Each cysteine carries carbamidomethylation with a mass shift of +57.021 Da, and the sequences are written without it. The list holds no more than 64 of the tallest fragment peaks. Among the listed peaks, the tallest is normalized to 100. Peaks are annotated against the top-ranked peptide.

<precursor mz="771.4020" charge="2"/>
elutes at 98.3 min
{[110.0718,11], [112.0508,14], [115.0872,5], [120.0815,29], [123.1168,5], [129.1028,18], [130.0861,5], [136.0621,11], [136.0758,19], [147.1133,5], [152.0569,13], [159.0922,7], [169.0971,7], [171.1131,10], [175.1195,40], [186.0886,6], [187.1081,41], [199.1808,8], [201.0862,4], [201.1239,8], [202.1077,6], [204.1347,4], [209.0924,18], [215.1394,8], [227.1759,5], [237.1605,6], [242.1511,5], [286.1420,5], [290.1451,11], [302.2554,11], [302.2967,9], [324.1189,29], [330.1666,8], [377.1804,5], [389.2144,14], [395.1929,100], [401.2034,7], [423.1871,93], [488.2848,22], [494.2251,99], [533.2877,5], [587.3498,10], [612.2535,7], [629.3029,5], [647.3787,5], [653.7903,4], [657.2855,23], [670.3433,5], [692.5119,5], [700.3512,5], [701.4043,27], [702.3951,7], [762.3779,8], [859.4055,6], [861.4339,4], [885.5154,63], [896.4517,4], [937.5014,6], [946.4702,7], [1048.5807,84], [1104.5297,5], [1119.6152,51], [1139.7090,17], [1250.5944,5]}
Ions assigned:
175.1195 y1 +R
290.1451 y2 +D
389.2144 y3 +V
488.2848 y4 +V
587.3498 y5 +V
885.5154 y8 +LAN
1048.5807 y9 +Y
1119.6152 y10 +A
209.0924 b2 +(pyro)-QP
324.1189 b3 +D
423.1871 b4 +V
494.2251 b5 +A
657.2855 b6 +Y
395.1929 a4
171.1131 VA internal
186.0886 AN internal
286.1420 DVA internal
136.0758 imm. Y
Top hit: (pyro)-QPDVAYLANVVVDR
Estimated confidence: 99%
Other contenders: none
Modified residues: cyclisation to pyroglutamate on the N-terminus
Elemental formula: C69H108N18O22
Calculated mass: 1540.7886 Da
Error: +0.6 ppm
Share of listed intensity explained: 63%
Source protein: N-acetyltransferase domain-containing protein (Esi_0444_0002, D7G199)

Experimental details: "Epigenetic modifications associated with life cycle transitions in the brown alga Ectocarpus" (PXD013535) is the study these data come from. Material from Ectocarpus siliculosus was analysed. Recorded for this sample: strain: Ec32; material: histones from isolated nuclei; extract: acid-extracted histones, SDS-PAGE gel band, protease digest. The digesting enzyme was trypsin. The fragmentation method was HCD, and the measurements were made on Q Exactive HF-X.